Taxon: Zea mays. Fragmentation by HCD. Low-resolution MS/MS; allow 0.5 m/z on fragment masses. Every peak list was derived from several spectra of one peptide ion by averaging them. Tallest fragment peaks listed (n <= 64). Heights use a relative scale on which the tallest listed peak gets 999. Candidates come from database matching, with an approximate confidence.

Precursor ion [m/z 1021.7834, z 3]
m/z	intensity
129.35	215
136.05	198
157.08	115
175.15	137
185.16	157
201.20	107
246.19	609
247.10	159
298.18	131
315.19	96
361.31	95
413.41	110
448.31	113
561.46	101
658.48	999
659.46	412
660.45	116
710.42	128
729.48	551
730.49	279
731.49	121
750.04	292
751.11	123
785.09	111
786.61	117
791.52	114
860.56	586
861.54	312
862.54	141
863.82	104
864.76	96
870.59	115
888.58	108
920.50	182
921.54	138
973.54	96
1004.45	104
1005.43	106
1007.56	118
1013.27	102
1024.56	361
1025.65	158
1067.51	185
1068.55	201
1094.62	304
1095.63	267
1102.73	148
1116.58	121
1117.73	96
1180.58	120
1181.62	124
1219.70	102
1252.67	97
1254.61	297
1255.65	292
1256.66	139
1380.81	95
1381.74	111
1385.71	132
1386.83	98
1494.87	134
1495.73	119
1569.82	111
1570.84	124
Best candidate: YM[Oxidation]HLTEEFLAENPSMC[Carbamidomethyl]AYMAPSLDAR (0.99)
Mods: oxidation on M2 and carbamidomethylation on C16
Cleavages seen: 17 of 25
From protein: Chalcone synthase C2 (C2, P24825)
Location: 73-98
Residues the ladder does not order: Y1-H3, L4-E6, A10-E11, P13-S14, A17-Y18, S22-L23
Identified fragments: 175.15: y1 | 246.19: y2 | 361.31: y3 | 448.31: b3 | 561.46: y5 | 658.48: y6 | 659.46: y6+i | 729.48: y7 | 730.49: y7+i | 791.52: b6 | 860.56: y8 | 861.54: y8+i | 920.50: b7 | 1067.51: b8 | 1094.62: y10 | 1095.63: y10+i | 1102.73: b18^2 | 1180.58: b9 | 1254.61: y11 | 1255.65: y11+i | 1380.81: b11 | 1385.71: y12 | 1386.83: y12+i | 1494.87: b12 | 1495.73: b12+i | 1569.82: y14 | 1570.84: y14+i